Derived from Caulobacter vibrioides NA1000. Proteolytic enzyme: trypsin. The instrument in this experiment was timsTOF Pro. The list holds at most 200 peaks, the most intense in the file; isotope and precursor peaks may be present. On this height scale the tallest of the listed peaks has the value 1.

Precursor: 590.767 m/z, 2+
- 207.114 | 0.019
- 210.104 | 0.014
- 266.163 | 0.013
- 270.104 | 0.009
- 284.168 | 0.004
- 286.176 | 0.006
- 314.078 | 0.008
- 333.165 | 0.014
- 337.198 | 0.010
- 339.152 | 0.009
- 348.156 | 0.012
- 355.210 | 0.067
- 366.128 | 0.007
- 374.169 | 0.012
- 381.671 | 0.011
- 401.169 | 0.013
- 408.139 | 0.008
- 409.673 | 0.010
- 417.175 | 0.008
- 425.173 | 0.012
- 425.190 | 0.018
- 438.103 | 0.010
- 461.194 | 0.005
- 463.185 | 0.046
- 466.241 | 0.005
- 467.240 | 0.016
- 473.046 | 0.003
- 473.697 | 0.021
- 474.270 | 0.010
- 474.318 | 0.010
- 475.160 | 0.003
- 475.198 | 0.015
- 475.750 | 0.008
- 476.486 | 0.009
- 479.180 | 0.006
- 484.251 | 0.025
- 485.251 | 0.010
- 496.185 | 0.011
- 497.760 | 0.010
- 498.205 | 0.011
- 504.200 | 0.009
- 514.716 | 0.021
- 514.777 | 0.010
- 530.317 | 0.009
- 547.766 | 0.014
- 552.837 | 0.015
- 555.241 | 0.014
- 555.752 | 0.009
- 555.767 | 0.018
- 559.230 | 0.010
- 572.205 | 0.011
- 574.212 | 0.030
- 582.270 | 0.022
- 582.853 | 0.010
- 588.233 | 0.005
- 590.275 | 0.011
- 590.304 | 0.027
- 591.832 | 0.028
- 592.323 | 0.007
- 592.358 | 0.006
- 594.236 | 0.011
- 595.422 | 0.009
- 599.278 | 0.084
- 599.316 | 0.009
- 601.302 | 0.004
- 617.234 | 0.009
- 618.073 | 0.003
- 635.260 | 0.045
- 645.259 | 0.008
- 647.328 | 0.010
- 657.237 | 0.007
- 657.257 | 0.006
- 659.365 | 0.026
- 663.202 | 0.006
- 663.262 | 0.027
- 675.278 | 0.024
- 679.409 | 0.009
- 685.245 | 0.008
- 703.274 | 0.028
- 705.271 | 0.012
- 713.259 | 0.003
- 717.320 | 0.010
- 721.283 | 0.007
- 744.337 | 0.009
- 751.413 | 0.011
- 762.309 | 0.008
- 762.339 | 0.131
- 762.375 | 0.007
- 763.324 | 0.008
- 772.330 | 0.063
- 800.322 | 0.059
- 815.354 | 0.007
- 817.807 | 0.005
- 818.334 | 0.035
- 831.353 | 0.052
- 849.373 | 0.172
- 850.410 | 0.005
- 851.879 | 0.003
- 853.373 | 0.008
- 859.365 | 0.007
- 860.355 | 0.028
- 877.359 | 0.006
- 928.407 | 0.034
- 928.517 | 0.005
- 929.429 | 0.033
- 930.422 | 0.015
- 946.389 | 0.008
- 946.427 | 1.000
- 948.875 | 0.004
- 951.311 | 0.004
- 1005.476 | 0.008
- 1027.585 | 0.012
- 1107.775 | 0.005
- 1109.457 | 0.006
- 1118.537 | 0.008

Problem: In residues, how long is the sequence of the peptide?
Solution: 10 amino acid residues.

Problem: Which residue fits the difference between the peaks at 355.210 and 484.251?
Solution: The distance between the peaks is 129.041, which fits the residue mass of glutamate (E), 129.043.

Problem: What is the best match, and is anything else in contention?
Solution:
- AYPSYDEAHK (confidence 99%)

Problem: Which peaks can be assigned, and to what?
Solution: 207.114: a2, 266.163: y2-H2O, 284.168: y2, 337.198: y3-H2O, 348.156: internal YPS, 355.210: y3, 366.128: internal SYD, 381.671: y6^2, 408.139: internal YDE, 425.190: y7^2, 463.185: internal PSYD, 466.241: y4-H2O, 479.180: internal YDEA, 484.251: y4, 485.251: y4 iso1, 599.278: y5, 663.262: internal PSYDEA, 744.337: y6-H2O, 762.339: y6, 849.373: y7, 928.407: y8-H2O, 946.427: y8

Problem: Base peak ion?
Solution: m/z 946.427 is identified as y8, representing the last 8 residues (PSYDEAHK), charge 1+.

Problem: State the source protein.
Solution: Inositol monophosphatase (CCNA_00309, A0A0H3C6H7), residues 37 to 46.